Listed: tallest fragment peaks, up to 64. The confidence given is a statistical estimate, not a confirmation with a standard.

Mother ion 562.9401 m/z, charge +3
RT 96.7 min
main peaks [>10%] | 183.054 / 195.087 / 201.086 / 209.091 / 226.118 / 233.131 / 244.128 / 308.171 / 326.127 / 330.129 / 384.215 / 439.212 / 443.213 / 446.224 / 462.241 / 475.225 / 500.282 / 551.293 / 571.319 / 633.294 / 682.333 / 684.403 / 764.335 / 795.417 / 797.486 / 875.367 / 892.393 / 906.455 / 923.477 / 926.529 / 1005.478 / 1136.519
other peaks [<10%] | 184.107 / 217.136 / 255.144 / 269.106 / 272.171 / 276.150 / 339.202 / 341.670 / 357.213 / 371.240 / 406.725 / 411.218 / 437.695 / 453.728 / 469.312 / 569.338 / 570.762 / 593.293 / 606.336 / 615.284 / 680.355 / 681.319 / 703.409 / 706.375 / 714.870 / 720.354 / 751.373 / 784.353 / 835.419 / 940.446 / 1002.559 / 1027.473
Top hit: DKLGHMIQMASGNER
Est. probability: 99%
Other candidates: none
Calculated monoisotopic mass: 1685.7978 Da | Mass error: +0.4 ppm | Explained intensity: 56% | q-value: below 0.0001 | Organism: Chlorobaculum tepidum | Precursor neutral mass: 1685.798 Da | Order taken from the database: D1-K2, G4-H5, A10-S11, G12-R15
Ion assignments: internal GH = 195.087 | b2-H2O = 226.118 | b2 = 244.128 | internal HM = 269.106 | b5^2+ = 276.150 | internal LGH = 308.171 | internal GHM = 326.127 | b3-H2O = 339.202 | b6^2+ = 341.670 | b3 = 357.213 | y8-H2O^2+ = 437.695 | internal LGHM = 439.212 | b8-NH3^2+ = 453.728 | b8^2+ = 462.241 | y4 = 475.225 | b5 = 551.293 | y6-H2O = 615.284 | y6 = 633.294 | b6 = 682.333 | y7 = 764.335 | b7 = 795.417 | y8-NH3 = 875.367 | y8 = 892.393 | b8-NH3 = 906.455 | b8 = 923.477 | y9 = 1005.478 | y10 = 1136.519
Further peaks fit a co-eluting peptide: AEELIAEVPR [z=2] - b2 = 201.086 | y2 = 272.171 | b3 = 330.129 | y3 = 371.240 | b4 = 443.213 | y4 = 500.282 | y5 = 571.319 | y6 = 684.403 | y7 = 797.486 | y8 = 926.529

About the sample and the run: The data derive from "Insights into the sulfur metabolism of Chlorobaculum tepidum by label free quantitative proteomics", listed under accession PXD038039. Sample species: Chlorobaculum tepidum TLS. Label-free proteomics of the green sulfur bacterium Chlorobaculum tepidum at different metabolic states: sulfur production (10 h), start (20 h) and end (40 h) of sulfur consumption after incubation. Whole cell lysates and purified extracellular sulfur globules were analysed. Sample details: material: whole cell lysate; time: 20 hours post incubation. Protease: trypsin. Acquired with HCD fragmentation.